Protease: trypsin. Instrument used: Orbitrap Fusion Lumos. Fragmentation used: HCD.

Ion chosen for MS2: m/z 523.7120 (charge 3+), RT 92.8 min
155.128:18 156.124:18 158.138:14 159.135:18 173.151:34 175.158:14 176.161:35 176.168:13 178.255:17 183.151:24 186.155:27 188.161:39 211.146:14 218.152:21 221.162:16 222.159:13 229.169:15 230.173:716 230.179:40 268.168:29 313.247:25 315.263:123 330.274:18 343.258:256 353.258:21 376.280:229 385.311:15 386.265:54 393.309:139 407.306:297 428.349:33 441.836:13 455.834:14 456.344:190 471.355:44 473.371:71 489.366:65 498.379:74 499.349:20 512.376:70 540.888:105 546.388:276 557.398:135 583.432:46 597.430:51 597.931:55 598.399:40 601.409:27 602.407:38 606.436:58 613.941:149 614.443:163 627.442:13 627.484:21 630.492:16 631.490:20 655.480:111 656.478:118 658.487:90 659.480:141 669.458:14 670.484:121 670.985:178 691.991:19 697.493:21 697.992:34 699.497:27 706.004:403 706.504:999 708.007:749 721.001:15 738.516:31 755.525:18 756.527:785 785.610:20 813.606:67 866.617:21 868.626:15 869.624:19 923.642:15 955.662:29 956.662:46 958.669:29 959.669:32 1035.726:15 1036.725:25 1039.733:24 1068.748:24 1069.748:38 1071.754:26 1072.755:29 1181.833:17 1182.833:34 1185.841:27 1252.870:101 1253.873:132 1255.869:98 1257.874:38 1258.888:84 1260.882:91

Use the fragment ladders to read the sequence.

Converting the precursor at m/z 523.7120 (3+) to neutral mass gives 1568.114 Da.

From the C-terminus, the y series, with water plus one proton (19.018) as its origin:
y1 376.280: +357.262 = K(+229.16)
y2 489.366: +113.086 = L/I
y3 546.388: +57.022 = G
y5 756.527: +210.139 = a gap (could be L/I + P, in either order)
From the end of the y ladder to the whole peptide (MH+): 812.59 = an unread stretch

b series, read from the N-terminus, starting from a proton (1.007):
b1 343.258: +342.251 = L/I with the terminal +229.16
b2 456.344: +113.086 = L/I
b3 813.606: +357.262 = K(+229.16)

Combined: (+229.16)-LLK(+229.16)<gap 210.139>GLK(+229.16). These steps give only the mass of each gap. Each L may be isoleucine.

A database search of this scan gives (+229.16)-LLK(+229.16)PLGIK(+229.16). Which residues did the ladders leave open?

210.139 Da is PL, whose residues add up to 210.137.
Calculated mass 1568.100 Da; observed 1568.114 Da.

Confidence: secure
Annotation: 376.280: y1; 489.366: y2; 546.388: y3; 756.527: y5; 557.398: y6++; 613.941: y7++; 343.258: b1; 456.344: b2; 813.606: b3; 407.306: b3++; 455.834: b4++; 512.376: b5++; 540.888: b6++; 597.430: b7++; 471.355: y2-H2O; 315.263: a1; 428.349: a2; 785.610: a3; 268.168: int(PLG); 230.173: tag ion; 597.931: b7++ 13C; 614.443: y7++ 13C